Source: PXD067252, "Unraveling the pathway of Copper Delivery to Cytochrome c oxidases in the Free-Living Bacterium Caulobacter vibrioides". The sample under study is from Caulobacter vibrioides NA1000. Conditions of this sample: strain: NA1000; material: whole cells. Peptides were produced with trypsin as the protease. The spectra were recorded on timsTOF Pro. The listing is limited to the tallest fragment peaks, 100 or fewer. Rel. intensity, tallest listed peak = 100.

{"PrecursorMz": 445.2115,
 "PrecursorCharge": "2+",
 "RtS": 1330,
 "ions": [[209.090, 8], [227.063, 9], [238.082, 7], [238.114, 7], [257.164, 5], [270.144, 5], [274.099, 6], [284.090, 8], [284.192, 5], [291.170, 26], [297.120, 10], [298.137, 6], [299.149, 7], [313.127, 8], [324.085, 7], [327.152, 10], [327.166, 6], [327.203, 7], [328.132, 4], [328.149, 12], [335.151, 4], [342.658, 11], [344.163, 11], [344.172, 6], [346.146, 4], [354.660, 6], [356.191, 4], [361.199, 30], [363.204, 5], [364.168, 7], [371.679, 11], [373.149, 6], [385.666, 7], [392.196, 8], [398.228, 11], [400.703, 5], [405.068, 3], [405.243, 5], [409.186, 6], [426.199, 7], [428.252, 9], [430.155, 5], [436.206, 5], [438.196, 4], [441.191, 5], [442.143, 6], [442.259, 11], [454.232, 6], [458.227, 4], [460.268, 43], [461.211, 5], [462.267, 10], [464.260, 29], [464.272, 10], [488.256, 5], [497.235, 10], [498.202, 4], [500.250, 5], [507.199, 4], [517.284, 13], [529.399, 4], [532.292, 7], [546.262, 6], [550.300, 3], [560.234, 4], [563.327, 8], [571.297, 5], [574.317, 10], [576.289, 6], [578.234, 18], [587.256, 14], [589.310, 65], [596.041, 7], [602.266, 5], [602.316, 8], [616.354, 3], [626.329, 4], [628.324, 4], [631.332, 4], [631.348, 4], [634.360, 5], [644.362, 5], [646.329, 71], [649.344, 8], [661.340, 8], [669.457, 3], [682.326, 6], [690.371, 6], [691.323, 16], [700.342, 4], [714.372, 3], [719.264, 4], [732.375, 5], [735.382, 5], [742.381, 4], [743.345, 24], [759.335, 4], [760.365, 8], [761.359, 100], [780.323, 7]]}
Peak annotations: {"y2 +WR": 361.199, "y3 +V": 460.268, "y4 +E": 589.310, "y5 +G": 646.329, "y6 +D": 761.359, "b5": 430.155, "y2-NH3": 344.172, "y3-H2O": 442.259, "y4-H2O": 571.297, "y5-H2O": 628.324, "y6-H2O": 743.345, "precursor-H2O++": 436.206}
Peptide matches:
#1 GADGEVWR - confident
Mass error: -0.6 ppm; Explained intensity: 37%; Bonds covered: 5 of 7; From protein: Methyltransferase (CCNA_01246, A0A0H3C7H4); Taxon: Caulobacter vibrioides; Neutral mass: 888.408 Da; Residues whose order the peaks leave open: G1-A2, W7-R8